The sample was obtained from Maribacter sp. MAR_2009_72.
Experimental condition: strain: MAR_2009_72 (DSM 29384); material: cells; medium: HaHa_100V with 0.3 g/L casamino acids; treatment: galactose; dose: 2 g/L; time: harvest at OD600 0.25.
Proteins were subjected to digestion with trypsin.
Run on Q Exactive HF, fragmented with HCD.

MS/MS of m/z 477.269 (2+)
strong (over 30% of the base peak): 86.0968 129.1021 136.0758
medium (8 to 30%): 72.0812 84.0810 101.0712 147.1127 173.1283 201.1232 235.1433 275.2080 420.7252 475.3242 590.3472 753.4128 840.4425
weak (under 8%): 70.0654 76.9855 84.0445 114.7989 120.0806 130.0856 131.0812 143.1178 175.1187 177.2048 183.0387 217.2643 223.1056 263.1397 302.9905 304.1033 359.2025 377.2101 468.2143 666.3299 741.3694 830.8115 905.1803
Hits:
1. LSYDTVKK (0.99)
PTMs: none; Chemical formula: C43H72N10O14; Calculated mass: 952.5229 Da; Intensity explained: 75%; Cleavages seen: 6 of 7; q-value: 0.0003; Precursor neutral mass: 952.523 Da
Peak identities: immonium V (72.0812); immonium K-NH3 (84.0810); immonium L/I (86.0968); y1-H2O (129.1021); y1-NH3 (130.0856); immonium Y (136.0758); y1 (147.1127); a2 (173.1283); b2 (201.1232); y2 (275.2080); y6 2+ (377.2101); y7 2+ (420.7252); y4 (475.3242); y5 (590.3472); y6 (753.4128); y7 (840.4425)